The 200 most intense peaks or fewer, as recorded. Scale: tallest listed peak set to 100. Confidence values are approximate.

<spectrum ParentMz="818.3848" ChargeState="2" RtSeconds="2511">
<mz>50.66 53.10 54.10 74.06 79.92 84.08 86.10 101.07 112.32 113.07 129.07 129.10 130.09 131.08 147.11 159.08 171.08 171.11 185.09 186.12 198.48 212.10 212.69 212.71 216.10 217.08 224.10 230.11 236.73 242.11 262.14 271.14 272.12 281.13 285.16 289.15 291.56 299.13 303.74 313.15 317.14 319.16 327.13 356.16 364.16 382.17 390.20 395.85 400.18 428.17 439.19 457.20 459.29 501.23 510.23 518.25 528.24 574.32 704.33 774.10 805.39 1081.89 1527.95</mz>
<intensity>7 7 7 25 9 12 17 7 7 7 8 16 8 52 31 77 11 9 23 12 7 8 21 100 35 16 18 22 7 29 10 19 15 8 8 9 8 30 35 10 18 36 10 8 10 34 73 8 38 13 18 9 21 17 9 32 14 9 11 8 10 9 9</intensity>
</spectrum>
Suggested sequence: SAGTTGAEGVTWQAGDK (prob. 99%)
Chemical formula: C68H106N20O27
Calculated mass: 1634.7536 Da
Cleavages seen: 10 of 16
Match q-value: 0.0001
Residues the ladder does not order: S1-A2, T5-V10
Labelled peaks: 159.08 (b2), 390.20 (y4), 131.08 (a2), 400.18 (b5-H2O), 319.16 (y3), 216.10 (b3), 518.25 (y5), 147.11 (y1), 299.13 (b4-H2O), 74.06 (imm(T)), 230.11 (int AGT), 317.14 (b4), 501.23 (y5-NH3), 129.10 (y1-H2O), 528.24 (b7-H2O), 84.08 (imm(K-NH3)), 704.33 (y6), 262.14 (y2), 805.39 (y7), 457.20 (b6-H2O), 289.15 (a4), 129.07 (int AG), 130.09 (y1-NH3), 212.10 (int AGT-H2O), 101.07 (imm(Q))

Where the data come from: organism=Fructobacillus tropaeoli. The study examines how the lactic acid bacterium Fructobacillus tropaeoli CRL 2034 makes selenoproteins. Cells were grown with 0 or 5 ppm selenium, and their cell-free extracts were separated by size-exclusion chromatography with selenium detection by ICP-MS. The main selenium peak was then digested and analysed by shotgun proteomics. Conditions of this sample: strain: CRL 2034; material: cell-free extract; medium: MRSf; time: 24 h growth; extract: size-exclusion chromatography selenium peak fraction, trypsin digest. Digest: trypsin. Acquired on Q Exactive HF with HCD.